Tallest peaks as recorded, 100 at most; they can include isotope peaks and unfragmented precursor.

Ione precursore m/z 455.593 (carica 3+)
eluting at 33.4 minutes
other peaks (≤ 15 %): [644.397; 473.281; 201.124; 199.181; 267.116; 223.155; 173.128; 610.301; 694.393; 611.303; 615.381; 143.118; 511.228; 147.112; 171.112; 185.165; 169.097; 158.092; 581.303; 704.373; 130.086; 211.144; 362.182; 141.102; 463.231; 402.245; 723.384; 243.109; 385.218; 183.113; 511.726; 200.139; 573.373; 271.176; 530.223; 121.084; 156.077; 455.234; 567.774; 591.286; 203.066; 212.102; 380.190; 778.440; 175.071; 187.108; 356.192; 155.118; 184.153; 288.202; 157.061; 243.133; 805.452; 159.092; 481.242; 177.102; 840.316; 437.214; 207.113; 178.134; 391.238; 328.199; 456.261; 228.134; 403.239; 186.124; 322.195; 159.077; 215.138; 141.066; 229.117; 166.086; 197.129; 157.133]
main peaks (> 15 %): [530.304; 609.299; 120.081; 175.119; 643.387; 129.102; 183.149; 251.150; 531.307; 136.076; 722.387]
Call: HLETAGILGANIR
Chance of being right: 0.99
PTMs: none
Molecular formula: C59H101N19O18
Explained intensity: 52%
Cleavages seen: 10 of 12
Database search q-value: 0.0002
Protein's organism: Mus musculus
Order not fixed by the main ion series: H1-L2, A5-G6
Peak assignments:
m/z 143.118: GI-CO internal
m/z 158.092: y1-NH3
m/z 171.112: GI internal
m/z 175.119: y1
m/z 200.139: NI-CO internal
m/z 215.138: LE-CO internal
m/z 223.155: a2
m/z 228.134: NI internal
m/z 243.109: GAN internal
m/z 243.133: LE internal
m/z 251.150: b2
m/z 271.176: y2-NH3
m/z 288.202: y2
m/z 322.195: y6^2
m/z 356.192: LGAN internal
m/z 362.182: b3-H2O
m/z 380.190: b3
m/z 385.218: y3-NH3
m/z 402.245: y3
m/z 463.231: b4-H2O
m/z 473.281: y4
m/z 481.242: b4
m/z 530.304: y5
m/z 531.307: y5 iso1
m/z 581.303: a6
m/z 591.286: b6-H2O
m/z 609.299: b6
m/z 610.301: b6 iso1
m/z 643.387: y6
m/z 704.373: b7-H2O
m/z 722.387: b7
m/z 723.384: b7 iso1

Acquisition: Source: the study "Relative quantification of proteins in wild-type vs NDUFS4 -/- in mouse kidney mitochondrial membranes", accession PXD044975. This sample is of Mus musculus origin. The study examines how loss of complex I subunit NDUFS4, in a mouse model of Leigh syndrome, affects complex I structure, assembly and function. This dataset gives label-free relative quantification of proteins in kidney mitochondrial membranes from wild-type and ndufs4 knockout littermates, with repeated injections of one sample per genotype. Sample details: material: kidney mitochondrial membranes; genotype: wild type; health: healthy; time: age 4-5 weeks. Proteins were digested with trypsin. Acquisition: HCD on Q Exactive HF.